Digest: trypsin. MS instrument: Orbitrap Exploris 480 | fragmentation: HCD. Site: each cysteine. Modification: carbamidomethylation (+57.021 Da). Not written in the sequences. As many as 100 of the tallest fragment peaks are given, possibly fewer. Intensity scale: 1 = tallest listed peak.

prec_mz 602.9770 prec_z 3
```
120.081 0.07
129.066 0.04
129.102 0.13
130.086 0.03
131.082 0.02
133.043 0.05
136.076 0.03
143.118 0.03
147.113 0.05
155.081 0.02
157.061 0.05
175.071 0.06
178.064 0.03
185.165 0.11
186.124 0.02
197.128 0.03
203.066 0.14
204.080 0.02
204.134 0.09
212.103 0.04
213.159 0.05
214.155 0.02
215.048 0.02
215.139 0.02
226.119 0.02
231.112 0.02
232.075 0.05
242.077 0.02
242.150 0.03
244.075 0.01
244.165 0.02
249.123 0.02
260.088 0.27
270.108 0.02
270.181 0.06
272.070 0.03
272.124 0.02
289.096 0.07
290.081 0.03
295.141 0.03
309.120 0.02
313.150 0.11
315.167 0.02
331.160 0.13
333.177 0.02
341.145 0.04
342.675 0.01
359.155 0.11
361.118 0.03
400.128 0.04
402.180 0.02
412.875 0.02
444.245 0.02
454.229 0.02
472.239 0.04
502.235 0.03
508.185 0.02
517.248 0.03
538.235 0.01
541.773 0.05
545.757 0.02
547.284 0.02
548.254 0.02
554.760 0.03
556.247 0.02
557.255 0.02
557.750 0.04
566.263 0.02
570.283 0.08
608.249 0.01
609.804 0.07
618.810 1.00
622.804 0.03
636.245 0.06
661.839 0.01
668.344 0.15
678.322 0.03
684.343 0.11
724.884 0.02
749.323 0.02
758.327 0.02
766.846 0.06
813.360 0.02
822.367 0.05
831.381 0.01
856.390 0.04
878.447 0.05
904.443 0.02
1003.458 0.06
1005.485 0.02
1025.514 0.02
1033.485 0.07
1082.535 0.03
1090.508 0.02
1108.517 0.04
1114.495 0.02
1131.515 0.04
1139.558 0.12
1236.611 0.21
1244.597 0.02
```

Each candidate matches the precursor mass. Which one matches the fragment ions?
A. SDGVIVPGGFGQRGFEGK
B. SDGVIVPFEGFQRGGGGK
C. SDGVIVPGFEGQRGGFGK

A, which is SDGVIVPGGFGQRGFEGK.

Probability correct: 99%
Matched peaks: 618.810 is y12^2+, 260.088 is b3, 1236.611 is y12, 668.344 is y13^2+, 203.066 is b2, 129.102 is y1-H2O, 331.160 is a4, 1139.558 is y11, 359.155 is b4, 185.165 is internal VI-CO, 204.134 is y2, 570.283 is y11^2+, 609.804 is y12-H2O^2+, 120.081 is imm F, 175.071 is a2, 270.181 is internal GVI, 878.447 is y8, 147.113 is y1, 541.773 is y10^2+, 213.159 is internal VI, 341.145 is b4-H2O, 472.239 is b5, 212.103 is internal PGG, 130.086 is y1-NH3, 1082.535 is y10, 197.128 is internal VP, 724.884 is y14^2+, 155.081 is internal PG, 444.245 is a5, 186.124 is y2-H2O, 333.177 is y3, 315.167 is y3-H2O, 1025.514 is y9, 242.077 is b3-H2O, 454.229 is b5-H2O, 272.124 is internal DGV